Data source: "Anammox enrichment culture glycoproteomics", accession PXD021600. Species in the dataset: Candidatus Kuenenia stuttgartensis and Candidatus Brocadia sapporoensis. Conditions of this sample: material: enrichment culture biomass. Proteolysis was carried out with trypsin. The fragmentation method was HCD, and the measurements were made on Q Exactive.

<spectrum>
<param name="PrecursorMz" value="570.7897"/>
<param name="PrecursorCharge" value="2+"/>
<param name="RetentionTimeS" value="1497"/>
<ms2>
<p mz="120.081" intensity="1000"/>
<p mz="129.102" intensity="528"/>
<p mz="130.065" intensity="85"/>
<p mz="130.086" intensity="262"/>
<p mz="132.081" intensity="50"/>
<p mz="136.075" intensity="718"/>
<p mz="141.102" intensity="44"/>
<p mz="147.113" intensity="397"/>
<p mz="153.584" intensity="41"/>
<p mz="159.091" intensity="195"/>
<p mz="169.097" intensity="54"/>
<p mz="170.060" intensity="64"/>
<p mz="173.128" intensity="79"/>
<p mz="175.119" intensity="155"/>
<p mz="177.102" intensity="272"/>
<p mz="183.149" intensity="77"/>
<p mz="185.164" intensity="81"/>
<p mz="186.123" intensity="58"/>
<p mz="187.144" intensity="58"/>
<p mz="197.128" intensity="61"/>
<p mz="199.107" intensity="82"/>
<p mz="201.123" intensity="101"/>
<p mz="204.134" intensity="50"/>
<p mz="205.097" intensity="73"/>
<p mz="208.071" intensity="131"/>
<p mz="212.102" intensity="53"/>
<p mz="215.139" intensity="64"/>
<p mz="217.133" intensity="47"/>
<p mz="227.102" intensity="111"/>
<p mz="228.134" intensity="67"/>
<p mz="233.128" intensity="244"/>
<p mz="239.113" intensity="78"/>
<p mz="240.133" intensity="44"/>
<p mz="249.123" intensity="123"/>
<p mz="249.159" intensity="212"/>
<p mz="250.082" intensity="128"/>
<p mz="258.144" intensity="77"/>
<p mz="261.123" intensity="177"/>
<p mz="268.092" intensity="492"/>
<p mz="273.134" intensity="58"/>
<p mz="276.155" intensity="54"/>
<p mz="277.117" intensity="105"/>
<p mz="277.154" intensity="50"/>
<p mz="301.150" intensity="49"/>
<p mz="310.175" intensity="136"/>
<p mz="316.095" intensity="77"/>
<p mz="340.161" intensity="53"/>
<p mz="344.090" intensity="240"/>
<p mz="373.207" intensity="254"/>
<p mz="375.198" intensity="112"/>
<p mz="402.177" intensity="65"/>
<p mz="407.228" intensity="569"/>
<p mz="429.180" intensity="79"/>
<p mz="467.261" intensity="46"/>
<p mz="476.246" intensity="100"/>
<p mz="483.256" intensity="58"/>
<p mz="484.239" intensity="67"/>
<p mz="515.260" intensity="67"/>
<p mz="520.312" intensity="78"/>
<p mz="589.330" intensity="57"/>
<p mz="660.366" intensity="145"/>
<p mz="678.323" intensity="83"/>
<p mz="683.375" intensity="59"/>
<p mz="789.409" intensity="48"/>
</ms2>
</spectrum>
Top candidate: GFFEALTGNGK
Confidence: almost certain, 99%
PTMs: none | Monoisotopic mass: 1139.5611 Da | Error: +3.3 ppm | Matched intensity: 34% | Bond coverage: 8 of 10 | Precursor neutral mass: 1139.565 Da | Order taken from the database: G1-F2, G8-N9
Assigned peaks: 120.08 Imm-F, 129.10 y1-H2O, 147.11 y1, 177.10 a2, 130.09 y1-NH3, 660.37 y7, 375.20 y4, 476.25 y5, 205.10 b2, 186.12 y2-H2O, 589.33 y6, 204.13 y2, 301.15 y3-NH3, 789.41 y8